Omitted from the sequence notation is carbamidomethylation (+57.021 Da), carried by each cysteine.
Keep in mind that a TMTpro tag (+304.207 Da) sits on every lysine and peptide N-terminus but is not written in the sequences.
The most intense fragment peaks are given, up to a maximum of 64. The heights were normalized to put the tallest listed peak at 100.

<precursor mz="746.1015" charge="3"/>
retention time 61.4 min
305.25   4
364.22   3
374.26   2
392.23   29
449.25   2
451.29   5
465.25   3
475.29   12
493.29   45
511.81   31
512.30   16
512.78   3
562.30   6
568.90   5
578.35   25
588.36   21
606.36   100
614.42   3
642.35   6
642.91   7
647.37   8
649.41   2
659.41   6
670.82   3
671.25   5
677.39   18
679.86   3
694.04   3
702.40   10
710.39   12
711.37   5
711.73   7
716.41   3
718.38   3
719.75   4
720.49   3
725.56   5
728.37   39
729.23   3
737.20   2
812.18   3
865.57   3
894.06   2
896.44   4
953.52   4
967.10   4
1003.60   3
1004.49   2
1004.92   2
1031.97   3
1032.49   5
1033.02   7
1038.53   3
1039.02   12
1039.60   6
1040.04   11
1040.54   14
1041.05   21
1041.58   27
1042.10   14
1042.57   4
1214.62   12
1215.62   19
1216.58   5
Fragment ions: [(451.29, "y1"), (614.42, "y2"), (728.37, "y3"), (896.44, "y5"), (953.52, "y6"), (1214.62, "y8"), (588.36, "y10^3+"), (475.29, "b2"), (511.81, "b4^2+"), (642.35, "b6^2+"), (812.18, "b10^2+"), (710.39, "y3-H2O or b8-H2O^2+"), (729.23, "y3 iso1")]
Peptide call: AVKDNFGPANYK
Conf.: 0.99
Alternative assignments: none
Elemental formula: C84[13C]21H165N19[15N]6O27 | Monoisotopic mass: 2235.2833 Da | Precursor error: -0.3 ppm | Cleavages seen: 7 of 11 | Organism: Streptomyces formicae | Observed mass: 2235.283 Da

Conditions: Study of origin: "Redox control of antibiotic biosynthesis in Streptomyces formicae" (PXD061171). The analysed material came from Streptomyces formicae. Sample conditions: material: whole-cell biomass; medium: SFM agar; time: 5 days growth. Cleavage enzyme: trypsin. Spectra from Orbitrap Eclipse, fragmentation method CID. Fragment m/z values are accurate only to about 0.5.